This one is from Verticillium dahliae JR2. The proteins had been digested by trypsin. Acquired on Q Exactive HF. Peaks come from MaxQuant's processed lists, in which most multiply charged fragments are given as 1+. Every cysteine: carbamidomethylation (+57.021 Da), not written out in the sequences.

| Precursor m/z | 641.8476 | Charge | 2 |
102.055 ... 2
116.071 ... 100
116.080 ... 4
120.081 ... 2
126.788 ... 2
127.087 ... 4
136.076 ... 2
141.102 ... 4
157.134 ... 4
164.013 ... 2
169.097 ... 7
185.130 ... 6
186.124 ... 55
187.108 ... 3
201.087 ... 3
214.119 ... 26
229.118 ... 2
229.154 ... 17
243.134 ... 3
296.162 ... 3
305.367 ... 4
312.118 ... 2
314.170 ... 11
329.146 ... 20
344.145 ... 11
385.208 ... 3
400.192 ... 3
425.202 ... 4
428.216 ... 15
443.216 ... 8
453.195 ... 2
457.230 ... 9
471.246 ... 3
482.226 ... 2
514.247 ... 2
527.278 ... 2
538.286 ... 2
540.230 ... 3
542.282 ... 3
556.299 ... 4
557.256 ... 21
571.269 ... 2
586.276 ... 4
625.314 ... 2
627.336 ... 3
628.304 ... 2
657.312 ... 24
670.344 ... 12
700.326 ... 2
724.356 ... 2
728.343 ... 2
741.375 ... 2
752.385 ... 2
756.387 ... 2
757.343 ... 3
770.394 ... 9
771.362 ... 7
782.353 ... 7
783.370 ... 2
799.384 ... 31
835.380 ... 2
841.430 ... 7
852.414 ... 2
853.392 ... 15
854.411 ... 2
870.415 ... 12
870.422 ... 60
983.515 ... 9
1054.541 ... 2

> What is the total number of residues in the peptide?
A total of 12 residues.

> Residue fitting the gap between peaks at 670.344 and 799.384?
The step is 129.040; glutamate (E) has residue mass 129.043 and matches it.

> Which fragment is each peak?
y1 +P: 116.071
y2 +L: 229.154
b2 +NV: 214.119
b3 +D: 329.146
b4 +V: 428.216
b5 +E: 557.256
b6 +I: 670.344
b7 +E: 799.384
b8 +A: 870.422
b9 +I: 983.515
b10 +A: 1054.541
b3-NH3: 312.118
b5-NH3: 540.230
b7-NH3: 782.353
b8-H2O: 852.414
b8-NH3: 853.392
a2: 186.124
internal AI-CO: 157.134
internal AI: 185.130
internal EA: 201.087
internal VE: 229.118
internal EI: 243.134
internal VDV: 314.170
internal DVE: 344.145
internal EAIA: 385.208
internal VDVE: 443.216
internal DVEI: 457.230
internal VEIE: 471.246
immonium E: 102.055

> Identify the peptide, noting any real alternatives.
{"NVDVEIEAIALP": "99%"}

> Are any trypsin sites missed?
Count: 0.